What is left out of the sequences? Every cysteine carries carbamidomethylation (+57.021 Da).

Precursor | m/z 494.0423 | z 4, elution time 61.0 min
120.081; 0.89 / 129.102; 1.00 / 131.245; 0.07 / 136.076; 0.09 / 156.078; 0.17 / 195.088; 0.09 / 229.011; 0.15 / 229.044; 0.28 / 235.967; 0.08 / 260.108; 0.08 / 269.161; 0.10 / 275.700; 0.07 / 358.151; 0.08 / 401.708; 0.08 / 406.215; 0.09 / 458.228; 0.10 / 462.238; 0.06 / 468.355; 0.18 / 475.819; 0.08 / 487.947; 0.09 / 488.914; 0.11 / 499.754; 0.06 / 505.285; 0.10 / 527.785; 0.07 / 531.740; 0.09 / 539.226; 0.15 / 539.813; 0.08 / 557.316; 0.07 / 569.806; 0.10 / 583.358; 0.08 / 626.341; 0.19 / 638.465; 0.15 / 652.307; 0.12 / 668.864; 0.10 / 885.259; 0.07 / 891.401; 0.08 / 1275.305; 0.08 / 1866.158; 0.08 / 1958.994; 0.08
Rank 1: KLLLLGAGESGKSTIVKQM (0.60)
Precursor neutral mass: 1972.140 Da
Ions assigned: 406.215 -> y3, 505.285 -> y4, 468.355 -> b4, 638.465 -> b6, 260.108 -> y2-H2O

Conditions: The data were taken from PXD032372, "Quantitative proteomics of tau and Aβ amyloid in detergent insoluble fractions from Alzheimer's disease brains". The biological material was derived from Homo sapiens. Recorded for this sample: material: frontal cortex; clinical group: Alzheimer's disease. The digesting enzyme was Lys-N. Instrument and fragmentation method: Orbitrap Eclipse, HCD.